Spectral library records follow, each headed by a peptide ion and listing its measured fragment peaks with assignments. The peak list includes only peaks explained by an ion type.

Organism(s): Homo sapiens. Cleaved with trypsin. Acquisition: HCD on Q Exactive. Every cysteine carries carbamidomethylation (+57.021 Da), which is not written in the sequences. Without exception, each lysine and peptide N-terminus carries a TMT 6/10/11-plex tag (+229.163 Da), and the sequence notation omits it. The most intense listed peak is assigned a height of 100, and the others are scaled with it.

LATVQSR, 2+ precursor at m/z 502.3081
158.092;29 = y1-NH3, 175.119;48 = y1, 198.087;2 = int(QS-H2O), 216.098;3 = int(QS), 228.134;5 = int(VQ)
230.170;100 = whole tag, 245.124;17 = y2-NH3, 262.150;8 = y2, 315.259;21 = a1, 343.254;33 = b1
373.183;11 = y3-NH3, 390.208;4 = y3, 414.291;34 = b2, 487.342;5 = a3, 489.278;9 = y4
493.302;13 = precursor-H2O++, 497.328;18 = b3-H2O, 515.339;82 = b3, 586.412;11 = a4, 590.327;10 = y5
596.397;12 = b4-H2O, 614.407;39 = b4, 661.362;40 = y6, 742.463;25 = b5
Match probability: 0.99